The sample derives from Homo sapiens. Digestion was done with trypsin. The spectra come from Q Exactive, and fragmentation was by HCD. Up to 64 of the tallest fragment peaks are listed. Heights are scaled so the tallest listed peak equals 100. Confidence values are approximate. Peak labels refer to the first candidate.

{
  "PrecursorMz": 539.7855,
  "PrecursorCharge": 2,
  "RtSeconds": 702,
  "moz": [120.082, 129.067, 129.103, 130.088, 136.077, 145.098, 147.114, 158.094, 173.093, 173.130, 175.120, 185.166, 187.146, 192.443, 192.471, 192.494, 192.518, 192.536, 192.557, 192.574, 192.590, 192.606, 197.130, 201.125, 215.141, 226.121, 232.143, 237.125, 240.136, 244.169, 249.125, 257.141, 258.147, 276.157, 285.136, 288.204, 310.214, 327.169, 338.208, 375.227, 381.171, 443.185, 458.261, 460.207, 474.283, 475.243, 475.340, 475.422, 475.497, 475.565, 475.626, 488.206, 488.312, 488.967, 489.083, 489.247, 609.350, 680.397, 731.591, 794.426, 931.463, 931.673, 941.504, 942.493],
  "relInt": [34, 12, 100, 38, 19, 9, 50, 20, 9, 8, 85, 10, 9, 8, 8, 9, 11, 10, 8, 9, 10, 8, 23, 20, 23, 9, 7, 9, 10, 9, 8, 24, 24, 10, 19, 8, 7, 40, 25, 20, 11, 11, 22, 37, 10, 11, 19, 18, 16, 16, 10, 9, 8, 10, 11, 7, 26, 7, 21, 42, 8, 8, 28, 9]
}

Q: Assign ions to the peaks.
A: y1 at 175.120, y2 at 288.204, y5 at 609.350, y6 at 680.397, y7 at 794.426, y8 at 941.504, b2 at 285.136, y1-NH3 at 158.094, b3-H2O at 381.171, a2 at 257.141, imm F at 120.082

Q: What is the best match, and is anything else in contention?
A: {"HFNAPSHIR": "99%"}

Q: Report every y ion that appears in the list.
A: y1, y2, y5, y6, y7 and y8.

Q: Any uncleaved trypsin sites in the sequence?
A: No.

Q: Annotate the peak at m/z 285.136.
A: mz=285.136; ion=b2; description=the first 2 residues (HF), charge 1+

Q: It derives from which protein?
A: Large ribosomal subunit protein uL24 (RPL26, P61254), residues 18 to 26.